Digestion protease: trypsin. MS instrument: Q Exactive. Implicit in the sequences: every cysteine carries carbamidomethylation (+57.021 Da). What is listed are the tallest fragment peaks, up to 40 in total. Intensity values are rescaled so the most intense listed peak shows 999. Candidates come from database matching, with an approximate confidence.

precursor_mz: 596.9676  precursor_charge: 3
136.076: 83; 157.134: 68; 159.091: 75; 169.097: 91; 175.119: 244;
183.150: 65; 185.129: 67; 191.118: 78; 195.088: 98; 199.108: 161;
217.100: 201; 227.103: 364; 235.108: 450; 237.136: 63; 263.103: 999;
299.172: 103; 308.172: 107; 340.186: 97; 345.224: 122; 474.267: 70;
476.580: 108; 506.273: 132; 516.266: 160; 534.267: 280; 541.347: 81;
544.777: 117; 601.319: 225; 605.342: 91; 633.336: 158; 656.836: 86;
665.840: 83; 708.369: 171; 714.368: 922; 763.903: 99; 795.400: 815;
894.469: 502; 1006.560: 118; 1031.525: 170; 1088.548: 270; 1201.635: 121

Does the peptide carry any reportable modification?
No, none.

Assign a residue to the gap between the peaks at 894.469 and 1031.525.
A gap of 137.056 fits histidine (H), residue mass 137.059.

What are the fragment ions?
y1 +R = 175.12, y3 +AV = 345.22, y4 +E = 474.27, y6 +SF = 708.37, y7 +S = 795.40, y8 +V = 894.47, y9 +H = 1031.53, y9++ = 516.27, y10 +G = 1088.55, y10++ = 544.78, y11 +L = 1201.64, y11++ = 601.32, y12++ +E = 665.84, y13++ +P = 714.37, y13+++ = 476.58, y14++ +V = 763.90, b2 +FD = 263.10, y12-H2O++ = 656.84, a2 = 235.11, int GH = 195.09, int PE-CO = 199.11, int PE = 227.10, int HV = 237.14, int LGH = 308.17, int PEL = 340.19, int PELGH = 534.27, int PELGHV = 633.34

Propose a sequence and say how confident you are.
FDVPELGHVSSFEAVR (prob. 99%)